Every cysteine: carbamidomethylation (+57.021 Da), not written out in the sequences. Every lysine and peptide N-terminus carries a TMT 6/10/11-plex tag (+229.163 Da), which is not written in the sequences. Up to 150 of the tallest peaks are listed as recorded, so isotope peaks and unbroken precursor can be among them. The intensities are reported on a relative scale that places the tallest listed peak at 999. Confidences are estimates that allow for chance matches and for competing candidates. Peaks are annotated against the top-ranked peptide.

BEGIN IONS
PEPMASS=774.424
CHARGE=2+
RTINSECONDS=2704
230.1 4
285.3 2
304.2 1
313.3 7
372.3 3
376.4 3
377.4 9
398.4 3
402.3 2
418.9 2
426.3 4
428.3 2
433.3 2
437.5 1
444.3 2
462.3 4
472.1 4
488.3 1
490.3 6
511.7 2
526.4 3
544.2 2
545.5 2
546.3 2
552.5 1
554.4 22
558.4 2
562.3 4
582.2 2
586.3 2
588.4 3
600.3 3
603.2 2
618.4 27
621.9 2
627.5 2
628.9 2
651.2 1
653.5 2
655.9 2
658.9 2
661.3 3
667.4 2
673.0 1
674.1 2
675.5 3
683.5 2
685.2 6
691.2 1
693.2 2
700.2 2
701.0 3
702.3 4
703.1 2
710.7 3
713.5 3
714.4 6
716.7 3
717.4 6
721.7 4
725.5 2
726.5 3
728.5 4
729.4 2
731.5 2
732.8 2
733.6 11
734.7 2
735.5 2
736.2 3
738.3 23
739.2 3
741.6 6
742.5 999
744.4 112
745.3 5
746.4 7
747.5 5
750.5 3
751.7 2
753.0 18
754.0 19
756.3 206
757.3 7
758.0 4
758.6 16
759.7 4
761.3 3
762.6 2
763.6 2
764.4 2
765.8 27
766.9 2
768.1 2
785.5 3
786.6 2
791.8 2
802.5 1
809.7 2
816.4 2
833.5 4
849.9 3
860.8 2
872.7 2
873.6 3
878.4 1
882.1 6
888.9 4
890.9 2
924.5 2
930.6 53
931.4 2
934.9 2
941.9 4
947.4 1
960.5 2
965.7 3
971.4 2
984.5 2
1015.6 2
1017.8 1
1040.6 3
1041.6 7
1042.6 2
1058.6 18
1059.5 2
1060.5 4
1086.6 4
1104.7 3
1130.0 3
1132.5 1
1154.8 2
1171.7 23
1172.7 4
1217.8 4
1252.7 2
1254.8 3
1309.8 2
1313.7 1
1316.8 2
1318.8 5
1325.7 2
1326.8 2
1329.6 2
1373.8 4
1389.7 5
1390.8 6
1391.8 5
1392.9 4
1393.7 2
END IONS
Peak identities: 930.6 = y10, 1171.7 = y12, 618.4 = b3, 931.4 = y10 13C, 1172.7 = y12 13C
ID: M[Oxidation]IQPSASGSLVGR, probable
Modified residues: oxidation on M1
Monoisotopic mass: 1546.8340 Da
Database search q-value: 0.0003
Protein match: Geminin (GMNN, O75496)
Residues: 28-40
Observed mass: 1546.833 Da

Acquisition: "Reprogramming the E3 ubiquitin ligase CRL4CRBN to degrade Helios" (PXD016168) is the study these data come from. The biological source of the sample is Homo sapiens. Sample details: run type: fraction series; strain: Jurkat; material: cells; health: T-cell acute lymphoblastic leukemia cell line; time: 4 hours; tmt channels: vehicle (DMSO) x3, ALV1 1 µM, ALV2 1 µM; fraction: 22. The peptides result from digestion with trypsin. Data were collected with CID fragmentation on Orbitrap Fusion Lumos. Expect fragment mass errors of up to 0.5 m/z.